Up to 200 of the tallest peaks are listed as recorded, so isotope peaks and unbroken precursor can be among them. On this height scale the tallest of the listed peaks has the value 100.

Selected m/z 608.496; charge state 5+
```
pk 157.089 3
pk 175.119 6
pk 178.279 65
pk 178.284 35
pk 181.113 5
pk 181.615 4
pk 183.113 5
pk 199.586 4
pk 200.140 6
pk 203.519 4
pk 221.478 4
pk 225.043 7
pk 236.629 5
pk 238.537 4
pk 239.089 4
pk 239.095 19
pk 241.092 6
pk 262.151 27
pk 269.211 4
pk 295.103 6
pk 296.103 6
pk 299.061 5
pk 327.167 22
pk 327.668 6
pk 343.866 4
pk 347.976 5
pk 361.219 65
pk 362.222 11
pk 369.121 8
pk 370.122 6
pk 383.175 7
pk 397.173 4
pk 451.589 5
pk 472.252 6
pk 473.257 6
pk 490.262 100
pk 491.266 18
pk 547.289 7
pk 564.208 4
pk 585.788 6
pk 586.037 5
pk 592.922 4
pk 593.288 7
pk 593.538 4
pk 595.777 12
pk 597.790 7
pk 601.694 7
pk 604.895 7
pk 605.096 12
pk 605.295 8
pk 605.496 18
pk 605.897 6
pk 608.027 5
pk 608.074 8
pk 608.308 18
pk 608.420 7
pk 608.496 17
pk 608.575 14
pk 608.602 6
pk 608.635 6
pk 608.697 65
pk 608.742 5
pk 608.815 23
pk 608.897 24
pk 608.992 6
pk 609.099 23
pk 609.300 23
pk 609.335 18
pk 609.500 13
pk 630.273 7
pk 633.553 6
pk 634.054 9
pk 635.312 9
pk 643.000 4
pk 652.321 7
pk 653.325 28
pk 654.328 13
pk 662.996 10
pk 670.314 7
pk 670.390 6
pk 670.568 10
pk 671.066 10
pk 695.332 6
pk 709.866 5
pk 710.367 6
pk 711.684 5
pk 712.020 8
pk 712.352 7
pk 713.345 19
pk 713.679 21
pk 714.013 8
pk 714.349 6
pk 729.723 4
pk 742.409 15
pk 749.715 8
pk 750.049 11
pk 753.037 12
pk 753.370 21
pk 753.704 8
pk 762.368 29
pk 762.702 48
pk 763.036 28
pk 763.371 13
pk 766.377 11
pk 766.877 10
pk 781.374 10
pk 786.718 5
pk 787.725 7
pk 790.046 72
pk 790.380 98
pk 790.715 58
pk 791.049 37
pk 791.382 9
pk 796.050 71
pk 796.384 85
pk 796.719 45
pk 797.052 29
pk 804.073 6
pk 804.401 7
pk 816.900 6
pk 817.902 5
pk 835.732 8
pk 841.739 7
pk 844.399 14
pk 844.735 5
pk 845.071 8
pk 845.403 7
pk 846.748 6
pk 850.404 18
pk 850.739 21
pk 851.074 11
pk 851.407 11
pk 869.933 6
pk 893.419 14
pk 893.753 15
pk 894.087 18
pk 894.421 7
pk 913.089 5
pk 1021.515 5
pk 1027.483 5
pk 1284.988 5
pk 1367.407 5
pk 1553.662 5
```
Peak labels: 175.119 y1 | 262.151 y2 | 361.219 y3 | 181.113 y3^2 | 490.262 y4 | 653.325 y5 | 327.167 y5^2 | 711.684 y18^3 | 846.748 y21^3 | 200.140 b2 | 630.273 b6 | 397.173 b7^2 | 595.777 b10^2 | 652.321 b11^2 | 766.377 b13^2 | 816.900 b14^2 | 713.345 b19^3 | 762.368 b20^3 | 796.050 b21^3 | 850.404 b22^3 | 893.419 b23^3 | 472.252 y4-18 | 236.629 y4-18^2 | 635.312 y5-18 | 695.332 y12-17^2 | 183.113 b2-17 | 604.895 prec-18^5 | 605.096 prec-17^5 | 608.496 prec^5 | 327.668 y5^2+i | 362.222 y3+i | 491.266 y4+i | 605.295 prec-17^5+i | 605.496 prec-17^5+2i | 654.328 y5+i | 712.020 y18^3+i | 712.352 y18^3+2i | 713.679 b19^3+i | 714.013 b19^3+2i | 714.349 b19^3+3i | 762.702 b20^3+i | 763.036 b20^3+2i | 763.371 b20^3+3i | 766.877 b13^2+i | 796.384 b21^3+i | 796.719 b21^3+2i | 797.052 b21^3+3i | 850.739 b22^3+i | 851.074 b22^3+2i | 851.407 b22^3+3i | 893.753 b23^3+i | 894.087 b23^3+2i | 894.421 b23^3+3i
Possible peptides:
* AKDGEEYIFHLIDTPGHVDFTYEVSR (prob. 99%)
Cleavages seen: 16 of 25
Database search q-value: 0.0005
Neutral mass: 3037.444 Da
Residues the ladder does not order: A1-K2, D3-E5, F9-H10, I12-D13, P15-D19

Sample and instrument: Sample: Bacillus subtilis subsp. subtilis str. 168. Sample details: strain: 168; material: cells, soluble proteome; treatment: in-cell crosslinking with DSSO; extract: crosslinked peptides enriched by cation exchange and size exclusion chromatography. Protease for the digest: trypsin. Data acquired on Orbitrap Fusion Lumos.